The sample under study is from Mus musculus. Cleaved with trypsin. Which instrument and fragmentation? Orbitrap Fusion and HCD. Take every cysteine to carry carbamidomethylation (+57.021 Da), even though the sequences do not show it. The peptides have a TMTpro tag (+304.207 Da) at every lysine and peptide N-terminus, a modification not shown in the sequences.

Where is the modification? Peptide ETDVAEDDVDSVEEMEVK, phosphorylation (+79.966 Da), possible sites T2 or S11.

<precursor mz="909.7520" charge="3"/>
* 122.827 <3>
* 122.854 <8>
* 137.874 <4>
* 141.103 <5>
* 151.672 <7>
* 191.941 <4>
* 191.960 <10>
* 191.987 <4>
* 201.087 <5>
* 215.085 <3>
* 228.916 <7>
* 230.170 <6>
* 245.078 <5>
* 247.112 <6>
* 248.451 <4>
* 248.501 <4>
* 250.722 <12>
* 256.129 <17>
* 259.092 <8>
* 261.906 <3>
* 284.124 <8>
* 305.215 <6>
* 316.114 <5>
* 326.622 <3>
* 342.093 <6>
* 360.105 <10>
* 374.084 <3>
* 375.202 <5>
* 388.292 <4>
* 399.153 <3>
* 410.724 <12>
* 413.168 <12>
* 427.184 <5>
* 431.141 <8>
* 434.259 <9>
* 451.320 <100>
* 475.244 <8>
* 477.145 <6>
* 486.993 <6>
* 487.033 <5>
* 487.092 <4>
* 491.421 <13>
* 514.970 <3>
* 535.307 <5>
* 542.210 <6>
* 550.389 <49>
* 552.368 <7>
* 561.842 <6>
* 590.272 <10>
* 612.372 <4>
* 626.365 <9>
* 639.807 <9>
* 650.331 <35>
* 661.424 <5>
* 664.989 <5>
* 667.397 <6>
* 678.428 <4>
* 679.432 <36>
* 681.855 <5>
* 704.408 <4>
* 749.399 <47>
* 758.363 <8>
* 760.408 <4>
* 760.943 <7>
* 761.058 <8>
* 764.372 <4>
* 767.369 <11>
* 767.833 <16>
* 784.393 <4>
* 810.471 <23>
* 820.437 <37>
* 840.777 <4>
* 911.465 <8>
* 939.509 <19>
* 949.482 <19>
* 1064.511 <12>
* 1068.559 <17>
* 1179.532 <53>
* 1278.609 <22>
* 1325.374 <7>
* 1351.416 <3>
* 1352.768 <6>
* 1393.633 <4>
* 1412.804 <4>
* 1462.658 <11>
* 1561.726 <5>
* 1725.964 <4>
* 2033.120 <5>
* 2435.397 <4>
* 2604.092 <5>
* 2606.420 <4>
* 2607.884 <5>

The site is S11: ETDVAEDDVDS[Phospho]VEEMEVK. The evidence from b4 at 749.399, b5 at 820.437 and b8 at 1179.532 fits S11 and not T2.

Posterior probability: 99%
Peaks accounted for: y1 451.320; b8 1179.532; y2 550.389; b4 749.399; b5 820.437; y3 679.432; b3 650.331; y4 810.471; b9 1278.609; b6 949.482; y5 939.509; y6 1068.559; b7 1064.511; b11-H3PO4 1462.658; internal EDD 360.105; b1 434.259; internal AEDD 431.141; internal EE 259.092; internal EDD-H2O 342.093; cleaved tag 305.215; internal ED 245.078; internal AE 201.087; internal AED 316.114; b12-H3PO4 1561.726; y3-H2O 661.424; b2 535.307; b10 1393.633